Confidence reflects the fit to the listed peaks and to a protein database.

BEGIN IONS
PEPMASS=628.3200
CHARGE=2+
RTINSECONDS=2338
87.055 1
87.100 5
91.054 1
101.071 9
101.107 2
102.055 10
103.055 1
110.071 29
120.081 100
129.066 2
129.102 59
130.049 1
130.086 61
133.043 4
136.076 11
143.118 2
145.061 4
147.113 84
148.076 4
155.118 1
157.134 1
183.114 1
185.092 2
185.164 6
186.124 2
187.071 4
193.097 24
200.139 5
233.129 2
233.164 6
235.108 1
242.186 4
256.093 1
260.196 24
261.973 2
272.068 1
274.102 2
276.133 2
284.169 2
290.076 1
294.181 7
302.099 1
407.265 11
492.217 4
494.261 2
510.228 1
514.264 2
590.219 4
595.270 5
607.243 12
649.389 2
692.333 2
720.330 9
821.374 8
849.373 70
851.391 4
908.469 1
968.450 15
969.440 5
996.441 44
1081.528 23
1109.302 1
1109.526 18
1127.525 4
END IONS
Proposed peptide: [+57.0215]-YDRDLEFLK
Assignment confidence: 0.65
Alternatives: YD[+57.0215]RDLEFLK (confidence 0.10)
Too few site-determining ions to place the modification firmly.
Annotation for the first candidate: 147.113 [y1]; 260.196 [y2]; 407.265 [y3]; 649.389 [y5]; 492.217 [b3]; 607.243 [b4]; 720.330 [b5]; 849.373 [b6]; 996.441 [b7]; 1109.526 [b8]; 129.102 [y1-H2O]; 130.086 [y1-NH3]; 242.186 [y2-H2O]; 590.219 [b4-NH3]; 193.097 [a1]; 692.333 [a5]; 821.374 [a6]; 968.450 [a7]; 1081.528 [a8]; 514.264 [int. RDLE]; 101.107 [imm. K]; 102.055 [imm. E]; 120.081 [imm. F]; 136.076 [imm. Y]

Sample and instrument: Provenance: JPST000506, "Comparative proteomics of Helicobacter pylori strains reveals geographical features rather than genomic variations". Proteins were proteolysed with trypsin.